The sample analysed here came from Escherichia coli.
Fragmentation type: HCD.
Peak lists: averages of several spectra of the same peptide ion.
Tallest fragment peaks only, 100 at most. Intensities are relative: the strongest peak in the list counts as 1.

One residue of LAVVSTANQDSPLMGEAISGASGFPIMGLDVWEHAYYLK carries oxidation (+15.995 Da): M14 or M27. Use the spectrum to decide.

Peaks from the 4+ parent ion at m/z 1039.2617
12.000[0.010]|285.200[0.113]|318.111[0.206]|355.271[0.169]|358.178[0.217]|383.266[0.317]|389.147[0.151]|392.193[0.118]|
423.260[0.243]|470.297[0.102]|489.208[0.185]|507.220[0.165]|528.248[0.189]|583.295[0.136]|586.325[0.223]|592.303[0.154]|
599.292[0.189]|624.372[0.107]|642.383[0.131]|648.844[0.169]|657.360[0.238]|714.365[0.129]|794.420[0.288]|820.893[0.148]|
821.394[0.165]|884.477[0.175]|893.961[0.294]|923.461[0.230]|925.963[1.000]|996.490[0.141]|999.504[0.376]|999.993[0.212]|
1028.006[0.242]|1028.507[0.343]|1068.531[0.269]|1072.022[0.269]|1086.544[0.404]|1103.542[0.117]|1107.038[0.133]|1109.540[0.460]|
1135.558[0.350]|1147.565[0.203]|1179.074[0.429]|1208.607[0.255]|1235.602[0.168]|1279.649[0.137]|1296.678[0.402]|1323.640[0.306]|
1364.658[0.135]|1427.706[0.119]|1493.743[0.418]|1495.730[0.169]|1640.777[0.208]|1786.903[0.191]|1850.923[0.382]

The peptide is LAVVSTANQDSPLMGEAISGASGFPIM[Oxidation]GLDVWEHAYYLK; the site is M27. Compatible with y15 2+ at 925.963, y21 2+ at 1179.074 and y15 at 1850.923: M27. Not compatible: M14.

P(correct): 0.99
Identified fragments:
* 318.111 = int(MGE)
* 355.271 = a4
* 358.178 = int(PIM[Oxidation])
* 383.266 = b4
* 389.147 = int(MGEA)
* 423.260 = y3
* 470.297 = b5
* 528.248 = int(PLMGE)
* 586.325 = y4
* 599.292 = int(PLMGEA)
* 624.372 = b7-H2O
* 642.383 = b7
* 657.360 = y5
* 794.420 = y6
* 820.893 = y13 2+
* 821.394 = y13 2+ iso1
* 884.477 = b9
* 893.961 = y15-CH4SO 2+
* 923.461 = y7
* 925.963 = y15 2+
* 999.504 = b10
* 1028.006 = y17 2+
* 1028.507 = y17 2+ iso1
* 1068.531 = b11-H2O
* 1086.544 = b11
* 1103.542 = y20-CH4SO 2+
* 1107.038 = y19 2+
* 1109.540 = y8
* 1135.558 = y20 2+
* 1179.074 = y21 2+
* 1208.607 = y9
* 1235.602 = y22 2+
* 1279.649 = b13-NH3
* 1296.678 = b13
* 1323.640 = y10
* 1427.706 = b14
* 1493.743 = y12
* 1640.777 = y13
* 1786.903 = y15-CH4SO
* 1850.923 = y15